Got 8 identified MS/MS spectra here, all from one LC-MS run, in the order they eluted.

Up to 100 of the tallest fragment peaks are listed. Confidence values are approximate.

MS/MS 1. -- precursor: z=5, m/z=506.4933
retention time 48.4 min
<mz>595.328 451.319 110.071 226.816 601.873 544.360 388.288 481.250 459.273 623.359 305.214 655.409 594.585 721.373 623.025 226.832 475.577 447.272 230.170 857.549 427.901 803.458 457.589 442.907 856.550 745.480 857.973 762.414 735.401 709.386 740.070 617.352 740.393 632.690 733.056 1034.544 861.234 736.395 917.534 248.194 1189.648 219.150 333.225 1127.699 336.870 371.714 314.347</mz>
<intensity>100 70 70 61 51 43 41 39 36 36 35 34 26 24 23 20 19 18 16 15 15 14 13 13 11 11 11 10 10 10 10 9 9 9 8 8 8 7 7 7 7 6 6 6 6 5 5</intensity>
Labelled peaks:
451.319 y1
655.409 y3
544.360 y4(2+)
601.873 y5(2+)
447.272 y6(3+)
917.534 b5
459.273 b5(2+)
1189.648 b8
595.328 b8(2+)
442.907 b9(3+)
721.373 b10(2+)
481.250 b10(3+)
110.071 immonium H
305.214 tag ion
Candidates:
- [TMTpro]-IREVDTGNHDK[TMTpro]GFK[TMTpro] | 90%
Mods: a TMTpro tag on the N-terminus, a TMTpro tag on K11 and a TMTpro tag on K14
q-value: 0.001
Order not fixed by the main ion series: I1-D5, T6-N8, G12-F13

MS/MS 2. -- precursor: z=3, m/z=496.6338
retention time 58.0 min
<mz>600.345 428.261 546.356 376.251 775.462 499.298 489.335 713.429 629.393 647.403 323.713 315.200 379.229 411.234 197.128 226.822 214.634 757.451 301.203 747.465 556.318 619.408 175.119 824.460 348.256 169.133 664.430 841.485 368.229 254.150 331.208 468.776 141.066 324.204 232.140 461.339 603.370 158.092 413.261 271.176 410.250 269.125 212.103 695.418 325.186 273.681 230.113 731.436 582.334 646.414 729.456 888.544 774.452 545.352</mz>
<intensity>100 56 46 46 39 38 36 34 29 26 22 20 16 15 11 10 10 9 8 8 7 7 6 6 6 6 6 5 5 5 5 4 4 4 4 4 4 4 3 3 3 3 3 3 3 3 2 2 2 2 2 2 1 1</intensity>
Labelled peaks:
175.119 y1
232.140 y2
331.208 y3
428.261 y4
214.634 y4(2+)
499.298 y5
600.345 y6
713.429 y7
841.485 y8
376.251 b1
489.335 b2
546.356 b3
647.403 b4
775.462 b5
888.544 b6
158.092 y1-NH3
410.250 y4-H2O
411.234 y4-NH3
582.334 y6-H2O
695.418 y7-H2O
824.460 y8-NH3
629.393 b4-H2O
757.451 b5-H2O
348.256 a1
461.339 a2
619.408 a4
747.465 a5
169.133 int PV-CO
197.128 int PV
212.103 int TQ-H2O
230.113 int TQ
254.150 int PVG
325.186 int APVG
Candidates:
- [TMTpro]-ALGTQITAPVGR | 99%
Mods: a TMTpro tag on the N-terminus
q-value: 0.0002
Order not fixed by the main ion series: none

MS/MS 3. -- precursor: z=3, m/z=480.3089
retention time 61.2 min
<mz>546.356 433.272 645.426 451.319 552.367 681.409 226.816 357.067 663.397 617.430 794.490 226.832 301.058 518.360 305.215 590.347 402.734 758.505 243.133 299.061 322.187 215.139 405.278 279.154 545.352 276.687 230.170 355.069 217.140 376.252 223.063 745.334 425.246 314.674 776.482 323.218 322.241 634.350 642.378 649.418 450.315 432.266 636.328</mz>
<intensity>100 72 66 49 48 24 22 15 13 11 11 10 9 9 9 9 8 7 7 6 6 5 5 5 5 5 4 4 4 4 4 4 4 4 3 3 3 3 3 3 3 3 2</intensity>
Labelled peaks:
451.319 y1
552.367 y2
276.687 y2(2+)
681.409 y3
794.490 y4
433.272 b1
546.356 b2
645.426 b3
758.505 b4
663.397 y3-H2O
776.482 y4-H2O
405.278 a1
518.360 a2
617.430 a3
215.139 int IE-CO
243.133 int IE
305.215 tag ion
Candidates:
- [TMTpro]-QLVIETK[TMTpro] | 99%
Mods: a TMTpro tag on the N-terminus and a TMTpro tag on K7
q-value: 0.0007
Order not fixed by the main ion series: none

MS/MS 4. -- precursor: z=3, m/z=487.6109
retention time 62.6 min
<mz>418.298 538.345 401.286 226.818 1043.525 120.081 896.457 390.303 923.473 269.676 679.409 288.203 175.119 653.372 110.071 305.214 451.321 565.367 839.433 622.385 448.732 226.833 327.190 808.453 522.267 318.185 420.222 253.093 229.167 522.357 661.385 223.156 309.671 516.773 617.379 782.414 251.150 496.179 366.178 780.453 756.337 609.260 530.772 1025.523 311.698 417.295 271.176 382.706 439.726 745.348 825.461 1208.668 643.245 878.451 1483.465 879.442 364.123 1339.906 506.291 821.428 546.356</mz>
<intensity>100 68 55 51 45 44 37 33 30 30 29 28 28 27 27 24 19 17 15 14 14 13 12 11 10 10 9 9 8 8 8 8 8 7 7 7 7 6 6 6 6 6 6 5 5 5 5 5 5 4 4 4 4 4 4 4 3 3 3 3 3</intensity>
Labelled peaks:
175.119 y1
288.203 y2
401.286 y3
538.345 y4
269.676 y4(2+)
653.372 y5
327.190 y5(2+)
782.414 y6
839.433 y7
420.222 y7(2+)
896.457 y8
448.732 y8(2+)
1043.525 y9
522.267 y9(2+)
418.298 b1
565.367 b2
622.385 b3
679.409 b4
808.453 b5
923.473 b6
530.772 b7(2+)
271.176 y2-NH3
318.185 y5-H2O(2+)
382.706 y6-H2O(2+)
821.428 y7-H2O
878.451 y8-H2O
439.726 y8-H2O(2+)
1025.523 y9-H2O
390.303 a1
780.453 a5
223.156 int HI-CO
251.150 int HI
253.093 int DH
366.178 int DHI
110.071 immonium H
120.081 immonium F
305.214 tag ion
Candidates:
- [TMTpro]-IFGGEDHIIR | 99%
Mods: a TMTpro tag on the N-terminus
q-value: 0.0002
Order not fixed by the main ion series: none

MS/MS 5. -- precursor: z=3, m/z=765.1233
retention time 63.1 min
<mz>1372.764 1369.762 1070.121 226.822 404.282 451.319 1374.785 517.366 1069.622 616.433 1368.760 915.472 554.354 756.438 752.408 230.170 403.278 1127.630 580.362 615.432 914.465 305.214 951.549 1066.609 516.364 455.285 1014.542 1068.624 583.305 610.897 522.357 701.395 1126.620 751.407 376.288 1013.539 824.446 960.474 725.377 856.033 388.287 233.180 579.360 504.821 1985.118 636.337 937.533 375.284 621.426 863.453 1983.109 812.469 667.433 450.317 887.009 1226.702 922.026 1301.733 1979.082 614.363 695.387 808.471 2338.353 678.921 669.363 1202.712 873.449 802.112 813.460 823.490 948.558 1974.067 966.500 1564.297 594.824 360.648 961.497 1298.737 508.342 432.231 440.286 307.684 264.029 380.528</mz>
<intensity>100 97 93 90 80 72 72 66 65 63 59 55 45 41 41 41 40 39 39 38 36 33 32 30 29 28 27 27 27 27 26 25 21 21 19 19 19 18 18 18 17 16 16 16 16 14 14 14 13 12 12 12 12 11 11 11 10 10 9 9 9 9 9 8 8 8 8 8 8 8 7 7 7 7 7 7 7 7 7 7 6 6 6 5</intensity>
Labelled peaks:
451.319 y1
522.357 y2
621.426 y3
823.490 y5
678.921 y7(2+)
856.033 y11(2+)
583.305 b2
725.377 b4
824.446 b5
937.533 b6
922.026 b12(2+)
636.337 b3-H2O
440.286 a1
305.214 tag ion
Candidates:
- [TMTpro]-YDAAVITK[TMTpro]DSVAK[TMTpro] | 90%
Mods: a TMTpro tag on the N-terminus, a TMTpro tag on K8 and a TMTpro tag on K13
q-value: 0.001
Order not fixed by the main ion series: Y1-D2, T7-K8, D9-S10
Probable second peptide in the scan: [TMTpro]-VLVYGDEK[TMTpro], 2+, precursor 765.95. Ions: b2 517.366, y2 580.362, b3 616.433, y3 695.387, y4 752.408, y5 915.472, b6 951.549, y6 1014.542, y7 1127.630

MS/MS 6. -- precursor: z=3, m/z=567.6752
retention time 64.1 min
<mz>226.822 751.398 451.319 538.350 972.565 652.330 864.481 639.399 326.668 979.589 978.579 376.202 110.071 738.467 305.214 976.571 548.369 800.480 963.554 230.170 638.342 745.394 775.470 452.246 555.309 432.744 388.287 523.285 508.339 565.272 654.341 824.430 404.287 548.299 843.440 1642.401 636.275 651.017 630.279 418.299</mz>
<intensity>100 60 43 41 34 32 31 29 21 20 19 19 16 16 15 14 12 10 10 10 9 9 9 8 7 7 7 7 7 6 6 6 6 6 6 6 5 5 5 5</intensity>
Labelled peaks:
451.319 y1
538.350 y2
639.399 y3
738.467 y4
452.246 b1
523.285 b2
652.330 b3
751.398 b4
864.481 b5
963.554 b6
800.480 b5-CH4SO
305.214 tag ion
Candidates:
- [TMTpro]-M[Oxidation]AEVLVVTSK[TMTpro] | 99%
Mods: a TMTpro tag on the N-terminus, oxidation on M1 and a TMTpro tag on K10
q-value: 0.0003
Order not fixed by the main ion series: none

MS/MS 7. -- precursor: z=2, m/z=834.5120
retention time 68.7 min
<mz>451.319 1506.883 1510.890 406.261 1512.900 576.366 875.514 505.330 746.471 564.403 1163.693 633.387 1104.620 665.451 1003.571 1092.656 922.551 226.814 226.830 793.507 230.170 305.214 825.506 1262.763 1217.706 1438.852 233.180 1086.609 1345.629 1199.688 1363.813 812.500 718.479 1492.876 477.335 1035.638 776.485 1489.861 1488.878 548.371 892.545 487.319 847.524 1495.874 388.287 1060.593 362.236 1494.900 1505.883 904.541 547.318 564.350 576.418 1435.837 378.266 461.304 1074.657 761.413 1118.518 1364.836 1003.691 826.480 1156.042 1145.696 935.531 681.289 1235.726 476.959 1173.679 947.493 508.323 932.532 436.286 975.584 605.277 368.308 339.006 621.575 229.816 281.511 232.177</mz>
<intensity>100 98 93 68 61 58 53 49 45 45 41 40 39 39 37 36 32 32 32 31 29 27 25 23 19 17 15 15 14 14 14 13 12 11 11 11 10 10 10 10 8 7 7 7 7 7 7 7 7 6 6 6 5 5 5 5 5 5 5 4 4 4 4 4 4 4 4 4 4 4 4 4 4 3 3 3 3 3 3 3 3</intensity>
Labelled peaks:
451.319 y1
564.403 y2
665.451 y3
793.507 y4
922.551 y5
1035.638 y6
1092.656 y7
1163.693 y8
1262.763 y9
406.261 b1
505.330 b2
576.366 b3
633.387 b4
746.471 b5
875.514 b6
1003.571 b7
1104.620 b8
1217.706 b9
776.485 y4-NH3
904.541 y5-H2O
487.319 b2-H2O
1086.609 b8-H2O
1199.688 b9-H2O
378.266 a1
477.335 a2
548.371 a3
718.479 a5
847.524 a6
975.584 a7
825.506 precursor-H2O(2+)
305.214 tag ion
Candidates:
- [TMTpro]-TVAGLEQTLK[TMTpro] | 99%
Mods: a TMTpro tag on the N-terminus and a TMTpro tag on K10
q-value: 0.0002
Order not fixed by the main ion series: none

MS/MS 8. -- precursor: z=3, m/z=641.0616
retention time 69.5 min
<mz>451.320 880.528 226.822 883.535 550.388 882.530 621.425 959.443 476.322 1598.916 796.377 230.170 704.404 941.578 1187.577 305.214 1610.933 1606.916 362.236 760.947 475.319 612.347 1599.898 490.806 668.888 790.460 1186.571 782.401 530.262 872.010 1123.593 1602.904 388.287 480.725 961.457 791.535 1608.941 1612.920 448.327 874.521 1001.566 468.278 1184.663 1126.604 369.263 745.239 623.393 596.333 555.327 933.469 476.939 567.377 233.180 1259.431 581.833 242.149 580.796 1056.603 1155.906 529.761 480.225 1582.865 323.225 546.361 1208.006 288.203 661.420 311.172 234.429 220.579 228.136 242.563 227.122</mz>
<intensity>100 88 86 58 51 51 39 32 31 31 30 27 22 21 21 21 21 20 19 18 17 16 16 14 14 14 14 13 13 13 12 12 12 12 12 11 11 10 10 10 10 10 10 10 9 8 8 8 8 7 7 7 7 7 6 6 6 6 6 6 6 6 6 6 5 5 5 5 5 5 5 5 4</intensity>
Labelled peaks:
288.203 y2
941.578 y8
1056.603 y9
1184.663 y10
369.263 b1(2+)
490.806 b3(2+)
555.327 b4(2+)
612.347 b5(2+)
668.888 b6(2+)
704.404 b7(2+)
760.947 b8(2+)
305.214 tag ion
Candidates:
- [TMTpro]-K[TMTpro]QDENLALLIR | 90%
Mods: a TMTpro tag on the N-terminus and a TMTpro tag on K1
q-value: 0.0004
Order not fixed by the main ion series: I10-R11

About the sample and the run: The sample originates from Bdellovibrio bacteriovorus HD100. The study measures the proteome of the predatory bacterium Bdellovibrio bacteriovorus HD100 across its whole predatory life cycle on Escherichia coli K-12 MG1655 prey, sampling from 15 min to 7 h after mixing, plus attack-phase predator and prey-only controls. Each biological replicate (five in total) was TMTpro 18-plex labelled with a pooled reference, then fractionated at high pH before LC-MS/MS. Cell pellets boiled in SDS/DTT, SP3 cleanup, trypsin digestion, TMTpro 18-plex labelling with pooled reference, high-pH reversed-phase prefractionation into 9 pools, nano-LC C18 DDA on Orbitrap with HCD. Protein digestion was performed with trypsin. Measurements were performed with Orbitrap Fusion Lumos as the instrument.